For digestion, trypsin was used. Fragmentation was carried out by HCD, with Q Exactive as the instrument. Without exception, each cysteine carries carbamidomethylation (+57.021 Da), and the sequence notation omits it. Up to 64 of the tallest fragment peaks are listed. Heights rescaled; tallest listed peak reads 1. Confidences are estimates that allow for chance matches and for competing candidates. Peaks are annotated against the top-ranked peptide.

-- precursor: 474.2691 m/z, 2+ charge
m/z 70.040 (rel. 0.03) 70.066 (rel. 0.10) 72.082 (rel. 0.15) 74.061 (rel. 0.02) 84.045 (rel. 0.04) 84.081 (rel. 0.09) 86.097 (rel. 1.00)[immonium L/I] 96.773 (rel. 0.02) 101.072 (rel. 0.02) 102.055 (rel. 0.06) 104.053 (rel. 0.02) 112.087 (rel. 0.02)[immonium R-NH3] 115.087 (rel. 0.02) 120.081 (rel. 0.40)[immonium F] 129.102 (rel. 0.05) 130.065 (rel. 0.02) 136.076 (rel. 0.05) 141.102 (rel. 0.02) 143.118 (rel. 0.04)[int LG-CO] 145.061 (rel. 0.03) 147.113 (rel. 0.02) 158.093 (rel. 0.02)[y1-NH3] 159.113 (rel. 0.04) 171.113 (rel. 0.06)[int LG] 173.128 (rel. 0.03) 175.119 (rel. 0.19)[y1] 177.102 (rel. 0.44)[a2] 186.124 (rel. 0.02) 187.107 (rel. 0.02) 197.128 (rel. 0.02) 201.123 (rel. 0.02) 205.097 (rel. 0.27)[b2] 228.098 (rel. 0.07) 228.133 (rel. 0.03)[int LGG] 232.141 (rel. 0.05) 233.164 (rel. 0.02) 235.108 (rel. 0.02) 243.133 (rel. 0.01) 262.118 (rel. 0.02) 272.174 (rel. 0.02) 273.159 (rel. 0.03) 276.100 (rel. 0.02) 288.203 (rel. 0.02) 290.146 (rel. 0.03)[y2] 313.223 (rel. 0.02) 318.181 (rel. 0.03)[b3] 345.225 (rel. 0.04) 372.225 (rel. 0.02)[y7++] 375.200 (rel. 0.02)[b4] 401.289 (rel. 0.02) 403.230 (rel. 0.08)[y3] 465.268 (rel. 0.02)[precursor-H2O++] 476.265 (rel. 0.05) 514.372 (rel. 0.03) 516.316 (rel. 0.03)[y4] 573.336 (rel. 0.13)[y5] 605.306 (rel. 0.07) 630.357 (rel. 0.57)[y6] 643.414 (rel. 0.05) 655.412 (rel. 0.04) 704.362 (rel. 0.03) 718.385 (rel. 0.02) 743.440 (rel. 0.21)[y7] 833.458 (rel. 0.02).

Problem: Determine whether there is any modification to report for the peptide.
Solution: None.

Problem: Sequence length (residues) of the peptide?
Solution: Length: 9 residues.

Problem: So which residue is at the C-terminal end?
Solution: Arginine [R].

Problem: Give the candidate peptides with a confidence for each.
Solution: GFLGGILDR [confident]

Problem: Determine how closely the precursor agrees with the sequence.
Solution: Since the calculated m/z is 474.2691, the error works out to 0.0 ppm.

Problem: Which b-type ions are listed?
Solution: b2, b3 and b4.